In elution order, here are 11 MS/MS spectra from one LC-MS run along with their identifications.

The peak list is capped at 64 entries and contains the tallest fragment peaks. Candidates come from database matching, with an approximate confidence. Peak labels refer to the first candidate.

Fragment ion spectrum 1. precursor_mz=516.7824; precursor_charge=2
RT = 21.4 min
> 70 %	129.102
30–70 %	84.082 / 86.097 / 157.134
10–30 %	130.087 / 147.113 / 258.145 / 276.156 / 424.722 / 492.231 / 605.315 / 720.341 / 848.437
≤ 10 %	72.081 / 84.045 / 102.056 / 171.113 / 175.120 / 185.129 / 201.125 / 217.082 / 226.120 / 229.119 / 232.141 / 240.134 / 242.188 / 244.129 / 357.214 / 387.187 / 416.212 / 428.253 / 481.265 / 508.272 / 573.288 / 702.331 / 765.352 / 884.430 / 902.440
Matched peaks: [(129.102, "y1-H2O"), (86.097, "imm(L/I)"), (84.082, "imm(K-NH3)"), (157.134, "a2"), (720.341, "y6"), (848.437, "y7"), (147.113, "y1"), (258.145, "y2-H2O"), (492.231, "y4"), (276.156, "y2"), (424.722, "y7 2+"), (130.087, "y1-NH3"), (605.315, "y5"), (185.129, "b2"), (702.331, "y6-H2O"), (102.056, "imm(E)"), (428.253, "b4"), (416.212, "y7-NH3 2+"), (244.129, "internal KD"), (387.187, "y3-H2O"), (217.082, "internal SE"), (357.214, "internal LKD"), (229.119, "internal DI"), (201.125, "internal IS"), (84.045, "imm(E-H2O)"), (508.272, "p-NH3 2+"), (242.188, "internal LK"), (481.265, "y8 2+")]
Top candidate: ALKDISEEK
Confidence: confident
Observed mass: 1031.550 Da

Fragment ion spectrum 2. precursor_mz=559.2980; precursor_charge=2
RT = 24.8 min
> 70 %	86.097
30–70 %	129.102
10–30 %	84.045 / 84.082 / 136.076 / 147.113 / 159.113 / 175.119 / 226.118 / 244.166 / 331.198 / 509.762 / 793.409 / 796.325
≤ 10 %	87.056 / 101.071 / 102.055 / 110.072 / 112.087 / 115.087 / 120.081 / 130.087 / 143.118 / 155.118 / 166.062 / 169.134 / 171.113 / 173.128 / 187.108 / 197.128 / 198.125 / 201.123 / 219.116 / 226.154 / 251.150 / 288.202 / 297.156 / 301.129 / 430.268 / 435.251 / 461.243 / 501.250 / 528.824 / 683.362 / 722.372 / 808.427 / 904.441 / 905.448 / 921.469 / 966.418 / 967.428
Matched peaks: [(129.102, "y1-H2O"), (244.166, "y2"), (84.082, "imm(K-NH3)"), (793.409, "y7"), (136.076, "imm(Y)"), (509.762, "y9 2+"), (147.113, "y1"), (84.045, "imm(E-H2O)"), (331.198, "y3"), (921.469, "y8"), (101.071, "imm(Q)"), (169.134, "a2"), (102.055, "imm(E)"), (297.156, "internal PQA"), (130.087, "y1-NH3"), (501.250, "y9-NH3 2+"), (722.372, "y6"), (197.128, "b2"), (226.154, "y2-H2O"), (430.268, "y4"), (905.448, "y8-NH3 iso1"), (904.441, "y8-NH3")]
Top candidate: VPQAYEVSPK
Confidence: confident
Observed mass: 1116.581 Da

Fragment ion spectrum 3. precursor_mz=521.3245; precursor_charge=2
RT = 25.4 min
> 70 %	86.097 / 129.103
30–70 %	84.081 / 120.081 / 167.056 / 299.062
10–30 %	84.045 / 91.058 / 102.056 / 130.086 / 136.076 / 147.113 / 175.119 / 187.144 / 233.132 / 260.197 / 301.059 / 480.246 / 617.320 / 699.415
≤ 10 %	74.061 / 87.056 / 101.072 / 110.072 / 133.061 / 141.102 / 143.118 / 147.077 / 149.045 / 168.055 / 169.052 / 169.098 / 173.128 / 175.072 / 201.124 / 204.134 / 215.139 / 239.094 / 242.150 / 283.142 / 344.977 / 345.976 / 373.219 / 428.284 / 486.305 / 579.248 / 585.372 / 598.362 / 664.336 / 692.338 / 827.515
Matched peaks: [(86.097, "imm(L/I)"), (84.081, "imm(K-NH3)"), (175.119, "y1"), (187.144, "a2"), (699.415, "y6"), (74.061, "a1"), (827.515, "y7"), (585.372, "y5"), (373.219, "y3"), (486.305, "y4"), (87.056, "imm(N)"), (215.139, "b2")]
Top candidate: TLKNVLPTR
Confidence: confident
Observed mass: 1040.634 Da

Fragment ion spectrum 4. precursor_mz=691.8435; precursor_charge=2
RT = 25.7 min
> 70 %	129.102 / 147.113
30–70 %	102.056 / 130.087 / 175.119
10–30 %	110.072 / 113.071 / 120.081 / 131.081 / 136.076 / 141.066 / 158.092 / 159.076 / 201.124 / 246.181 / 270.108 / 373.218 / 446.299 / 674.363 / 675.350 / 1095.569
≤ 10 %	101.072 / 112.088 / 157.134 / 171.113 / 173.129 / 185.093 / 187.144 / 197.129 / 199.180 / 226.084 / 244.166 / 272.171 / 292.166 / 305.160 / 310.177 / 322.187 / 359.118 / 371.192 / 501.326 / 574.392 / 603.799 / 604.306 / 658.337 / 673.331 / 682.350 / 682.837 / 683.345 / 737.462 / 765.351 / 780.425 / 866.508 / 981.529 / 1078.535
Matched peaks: [(129.102, "y1-H2O"), (147.113, "y1"), (130.087, "y1-NH3"), (102.056, "imm(E)"), (141.066, "b2-H2O"), (136.076, "imm(Y)"), (246.181, "y2"), (131.081, "a2"), (159.076, "b2"), (446.299, "y4"), (270.108, "b3-H2O"), (201.124, "internal SL"), (1095.569, "y9"), (737.462, "y6"), (981.529, "y8"), (173.129, "internal SL-CO"), (866.508, "y7"), (359.118, "internal END"), (574.392, "y5"), (1078.535, "y9-NH3"), (682.837, "p-H2O 2+"), (604.306, "y10-NH3 2+"), (603.799, "y10-H2O 2+"), (292.166, "internal YK")]
Top candidate: GTENDEYKSLVK
Confidence: confident
Observed mass: 1381.672 Da

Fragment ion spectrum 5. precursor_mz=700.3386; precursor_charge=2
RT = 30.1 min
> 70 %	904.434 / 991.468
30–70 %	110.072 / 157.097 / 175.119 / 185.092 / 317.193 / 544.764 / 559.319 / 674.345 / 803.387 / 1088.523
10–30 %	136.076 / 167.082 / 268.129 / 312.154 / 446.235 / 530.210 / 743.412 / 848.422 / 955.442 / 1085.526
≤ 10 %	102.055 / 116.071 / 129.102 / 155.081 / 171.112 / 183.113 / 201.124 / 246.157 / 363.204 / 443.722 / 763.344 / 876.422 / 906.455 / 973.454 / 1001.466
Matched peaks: [(991.468, "y9"), (904.434, "y8"), (1088.523, "y10"), (674.345, "y6"), (803.387, "y7"), (175.119, "y1"), (559.319, "y5"), (544.764, "y10 2+"), (157.097, "internal PS-CO"), (317.193, "y3"), (185.092, "internal PS"), (446.235, "y4"), (312.154, "b3"), (167.082, "internal PS-H2O"), (530.210, "internal PSTED"), (183.113, "a2"), (246.157, "y2"), (102.055, "imm(E)"), (201.124, "internal VT"), (973.454, "y9-H2O")]
Top candidate: [Gln->pyro-Glu]-QVTPSTEDLEAAR
Confidence: confident
Observed mass: 1398.663 Da

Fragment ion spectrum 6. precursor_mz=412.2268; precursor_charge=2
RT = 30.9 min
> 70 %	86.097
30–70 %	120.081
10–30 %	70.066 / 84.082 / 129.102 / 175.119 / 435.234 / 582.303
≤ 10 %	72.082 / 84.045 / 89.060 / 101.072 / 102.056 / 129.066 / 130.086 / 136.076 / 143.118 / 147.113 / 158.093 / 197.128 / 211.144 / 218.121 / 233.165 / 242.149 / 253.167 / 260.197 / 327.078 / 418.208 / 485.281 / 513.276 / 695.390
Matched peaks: [(86.097, "imm(L/I)"), (120.081, "imm(F)"), (435.234, "y3"), (175.119, "y1"), (582.303, "y4"), (70.066, "imm(P)"), (101.072, "a2"), (242.149, "b3"), (136.076, "imm(Y)"), (418.208, "y3-NH3"), (129.066, "b2"), (158.093, "y1-NH3"), (695.390, "y5")]
Top candidate: GALFPYR
Confidence: fairly confident
Observed mass: 822.439 Da

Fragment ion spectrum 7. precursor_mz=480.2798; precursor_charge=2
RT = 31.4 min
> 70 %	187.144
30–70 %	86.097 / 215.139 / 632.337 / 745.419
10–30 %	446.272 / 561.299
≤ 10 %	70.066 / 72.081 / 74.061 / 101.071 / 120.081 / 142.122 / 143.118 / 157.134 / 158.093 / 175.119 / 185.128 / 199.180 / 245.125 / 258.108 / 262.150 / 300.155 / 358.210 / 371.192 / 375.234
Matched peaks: [(187.144, "a2"), (86.097, "imm(L/I)"), (745.419, "y7"), (632.337, "y6"), (215.139, "b2"), (446.272, "y4"), (561.299, "y5"), (175.119, "y1"), (245.125, "y2-NH3"), (74.061, "a1"), (157.134, "internal IA-CO"), (258.108, "internal ADA"), (185.128, "internal IA"), (371.192, "internal IADA"), (262.150, "y2"), (300.155, "internal IAD"), (158.093, "y1-NH3"), (375.234, "y3"), (358.210, "y3-NH3")]
Top candidate: TLIADALSR
Confidence: confident
Observed mass: 958.545 Da

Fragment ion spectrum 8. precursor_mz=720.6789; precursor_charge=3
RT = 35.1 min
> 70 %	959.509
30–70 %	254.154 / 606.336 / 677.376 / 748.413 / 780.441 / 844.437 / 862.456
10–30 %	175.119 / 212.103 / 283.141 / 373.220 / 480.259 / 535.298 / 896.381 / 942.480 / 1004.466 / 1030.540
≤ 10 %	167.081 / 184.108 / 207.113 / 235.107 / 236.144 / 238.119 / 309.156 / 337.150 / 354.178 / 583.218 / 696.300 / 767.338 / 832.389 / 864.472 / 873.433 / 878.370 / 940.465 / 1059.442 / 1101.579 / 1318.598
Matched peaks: [(959.509, "y9"), (862.456, "y8"), (748.413, "y7"), (677.376, "y6"), (606.336, "y5"), (212.103, "internal PN"), (896.381, "b9"), (175.119, "y1"), (480.259, "y9 2+"), (283.141, "internal APN"), (942.480, "y9-NH3"), (535.298, "y4"), (1030.540, "y10"), (207.113, "a2"), (696.300, "b7"), (878.370, "b9-H2O"), (1101.579, "y11"), (184.108, "internal PN-CO"), (354.178, "internal AAPN"), (767.338, "b8"), (235.107, "b2"), (1059.442, "b10"), (583.218, "b6")]
Top candidate: FSSGGM[Oxidation]LAEYAAPNAAANFVR
Confidence: confident
Observed mass: 2159.015 Da

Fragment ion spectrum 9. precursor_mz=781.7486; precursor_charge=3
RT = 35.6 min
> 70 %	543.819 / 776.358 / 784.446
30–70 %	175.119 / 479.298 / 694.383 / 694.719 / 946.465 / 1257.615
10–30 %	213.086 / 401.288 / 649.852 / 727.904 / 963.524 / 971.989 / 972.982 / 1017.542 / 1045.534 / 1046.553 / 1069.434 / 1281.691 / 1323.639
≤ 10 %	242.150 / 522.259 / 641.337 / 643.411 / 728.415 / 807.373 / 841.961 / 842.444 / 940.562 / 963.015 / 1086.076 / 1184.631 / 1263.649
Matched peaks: [(543.819, "y9 2+"), (784.446, "y14 2+"), (776.358, "b6"), (175.119, "y1"), (946.465, "b8"), (694.719, "y18 3+ iso1"), (1257.615, "b11"), (694.383, "y18 3+"), (479.298, "y8 2+"), (1045.534, "b9"), (1281.691, "y11-NH3"), (1017.542, "a9"), (727.904, "y13 2+"), (649.852, "y11 2+"), (213.086, "internal PD"), (401.288, "y3"), (963.524, "y17 2+ iso1"), (971.989, "b17 2+"), (841.961, "y15 2+"), (641.337, "y11-NH3 2+"), (963.015, "y17 2+"), (1184.631, "y10-NH3"), (643.411, "y5"), (940.562, "y8-NH3")]
Top candidate: FDRELDIGVPDETGRLEIIR
Confidence: confident
Observed mass: 2342.224 Da

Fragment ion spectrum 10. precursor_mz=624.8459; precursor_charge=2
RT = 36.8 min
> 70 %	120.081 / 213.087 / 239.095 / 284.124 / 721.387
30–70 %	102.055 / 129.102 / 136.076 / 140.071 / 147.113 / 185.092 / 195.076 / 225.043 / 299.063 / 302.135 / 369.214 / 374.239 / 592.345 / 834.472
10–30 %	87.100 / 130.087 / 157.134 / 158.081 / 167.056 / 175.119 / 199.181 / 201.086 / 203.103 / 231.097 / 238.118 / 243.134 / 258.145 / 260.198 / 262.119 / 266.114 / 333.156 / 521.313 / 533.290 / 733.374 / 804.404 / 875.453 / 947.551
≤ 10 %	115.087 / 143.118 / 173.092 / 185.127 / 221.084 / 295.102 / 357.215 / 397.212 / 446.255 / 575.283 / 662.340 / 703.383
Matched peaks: [(213.087, "b2-H2O"), (721.387, "y6"), (120.081, "imm(F)"), (284.124, "b3-H2O"), (834.472, "y7"), (302.135, "b3"), (592.345, "y5"), (129.102, "y1-H2O"), (147.113, "y1"), (374.239, "y3"), (102.055, "a1"), (875.453, "b8"), (203.103, "a2"), (243.134, "internal IE"), (262.119, "internal FN"), (231.097, "b2"), (521.313, "y4"), (130.087, "y1-NH3"), (947.551, "y8"), (260.198, "y2"), (157.134, "internal AL-CO"), (333.156, "internal AFN"), (201.086, "internal EA"), (357.215, "y3-NH3"), (185.127, "internal AL"), (397.212, "b4-H2O"), (173.092, "internal TA"), (703.383, "y6-H2O")]
Top candidate: ETALIEAFNLK
Confidence: confident
Observed mass: 1247.677 Da

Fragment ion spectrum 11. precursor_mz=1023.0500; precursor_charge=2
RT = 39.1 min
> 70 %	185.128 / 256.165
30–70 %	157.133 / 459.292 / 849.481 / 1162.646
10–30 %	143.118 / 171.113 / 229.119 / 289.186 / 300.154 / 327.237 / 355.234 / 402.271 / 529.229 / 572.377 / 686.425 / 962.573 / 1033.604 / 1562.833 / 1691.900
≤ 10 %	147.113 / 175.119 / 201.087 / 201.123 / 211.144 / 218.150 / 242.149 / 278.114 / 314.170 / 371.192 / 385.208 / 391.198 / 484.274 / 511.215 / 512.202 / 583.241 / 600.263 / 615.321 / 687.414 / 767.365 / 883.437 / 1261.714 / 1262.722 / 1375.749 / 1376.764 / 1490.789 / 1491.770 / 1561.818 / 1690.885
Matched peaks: [(256.165, "b3"), (185.128, "b2"), (849.481, "y8"), (459.292, "y5"), (1162.646, "y11"), (157.133, "a2"), (1033.604, "y10"), (686.425, "y7"), (572.377, "y6"), (300.154, "internal AVE"), (289.186, "y3"), (355.234, "b4"), (143.118, "internal AV-CO"), (171.113, "internal AV"), (327.237, "a4"), (962.573, "y9"), (229.119, "internal VE"), (1562.833, "y15 iso1"), (402.271, "y4"), (1262.722, "y12 iso1"), (1561.818, "y15"), (371.192, "internal AVEA"), (218.150, "y2"), (147.113, "y1"), (201.123, "y2-NH3"), (1490.789, "y14"), (1261.714, "y12"), (391.198, "internal IYN"), (201.087, "internal EA"), (484.274, "b5"), (314.170, "internal EAI"), (278.114, "internal YN"), (242.149, "internal GLA"), (1375.749, "y13")]
Top candidate: ALAVEADNVEAIYNLGLAAK
Confidence: confident
Observed mass: 2044.085 Da

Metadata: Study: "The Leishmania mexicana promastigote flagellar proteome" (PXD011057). The sample material stems from Leishmania mexicana MHOM/GT/2001/U1103. The study defines the protein composition of the Leishmania mexicana promastigote flagellum. Promastigotes were deflagellated by calcium shock and mechanical shearing; isolated flagella and deflagellated cell bodies were each split into detergent-soluble and detergent-insoluble fractions, and the four fractions were compared by label-free spectral index quantitation (SINQ) to find proteins enriched in each. Calcium shock and shearing, sucrose gradient centrifugation, 1% octylglucoside soluble/insoluble split; SDS-PAGE lanes cut into eight gel slices, TCEP/iodoacetamide, PNGase F deglycosylation, trypsin digestion, C18 desalting; Ultimate 3000 RSLCnano coupled to Q Exactive Orbitrap. Conditions of this sample: run type: fraction series; time: promastigote stage; material: deflagellated cell bodies; extract: detergent-soluble (1% octylglucoside supernatant); fraction: gel slice 3. The protease used was trypsin. The peptides were measured on Q Exactive.